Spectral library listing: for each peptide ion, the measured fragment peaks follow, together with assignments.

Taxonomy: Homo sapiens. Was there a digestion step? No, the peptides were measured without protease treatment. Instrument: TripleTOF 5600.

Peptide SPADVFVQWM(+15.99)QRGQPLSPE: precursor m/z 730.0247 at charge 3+
136.08 62
211.15 68 PL internal
239.16 60
245.11 999 y2
245.12 379
245.14 102
256.13 88 b3
257.20 67
284.12 152 PAD internal
284.13 68
298.17 106 PLS internal
332.14 252 y3
369.19 63
371.16 182 b4
371.17 103
383.20 80 PADV internal
387.09 64
470.22 61
470.23 122 b5
542.29 61 y5
617.29 65 b6
716.37 63 b7
914.46 66
931.43 84
972.99 68
1030.48 61 b9
1083.52 82
1085.56 63
1100.55 63
1177.57 95 b10
1177.60 125
1431.63 77
1646.76 94
1646.78 88 b14
1646.80 73
1646.80 89
1743.84 94 b15
1856.92 74 b16
1943.90 76 b17
2188.15 68
Probability correct: 99%

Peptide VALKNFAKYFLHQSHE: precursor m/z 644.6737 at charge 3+
110.07 184 immonium H
116.07 82
120.08 140 immonium F
129.10 569
136.08 169 immonium Y
143.12 113 a2
234.12 72
239.17 93
285.12 84 y2
372.15 75 y3
451.30 63
483.19 63 y4-NH3
500.22 101 y4
565.28 59
637.26 109 y5
637.28 80
637.29 79
743.28 60
750.35 92 y6
870.48 70
897.39 66
897.43 72 y7
1060.47 61
1060.49 76 y8
1188.57 60 y9
1288.43 64
1487.89 65
1499.66 95
1499.75 68
1520.73 137 y12
1641.97 60
1648.82 89 y13
1667.73 61
1761.90 63 y14
1831.94 73
1930.98 128
1931.07 271
1931.98 556
1932.01 999 p
2485.22 94
Probability correct: 99%